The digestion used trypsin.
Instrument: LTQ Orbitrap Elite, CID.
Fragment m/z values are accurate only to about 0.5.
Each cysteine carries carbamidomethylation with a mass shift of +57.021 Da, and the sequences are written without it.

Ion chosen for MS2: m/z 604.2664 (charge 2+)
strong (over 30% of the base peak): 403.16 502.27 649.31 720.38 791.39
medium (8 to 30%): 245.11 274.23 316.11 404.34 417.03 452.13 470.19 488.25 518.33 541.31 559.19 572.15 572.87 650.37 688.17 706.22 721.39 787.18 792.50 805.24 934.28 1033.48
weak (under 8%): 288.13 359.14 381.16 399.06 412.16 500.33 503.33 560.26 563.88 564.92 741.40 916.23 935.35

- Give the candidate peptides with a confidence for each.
  - GDDEAAM[Oxidation]VEVR (confident)

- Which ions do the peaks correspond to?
  y2 274.23
b3 288.13
y5-H2O(2+) 316.11
b4-H2O 399.06
y3 403.16
y3 isotope 404.34
b4 417.03
b5-H2O 470.19
b5 488.25
y4 502.27
y4 isotope 503.33
y9(2+) 518.33
b6 559.19
b6 isotope 560.26
y5 649.31
y5 isotope 650.37
b7-H2O 688.17
b7 706.22
y6 720.38
y6 isotope 721.39
b8-H2O 787.18
y7 791.39
y7 isotope 792.50
b8 805.24
b9-H2O 916.23
b9 934.28
b9 isotope 935.35
b10 1033.48

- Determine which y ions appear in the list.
  y2, y3, y4, y5, y6, y7 and y9.

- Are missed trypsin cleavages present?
  No site was missed.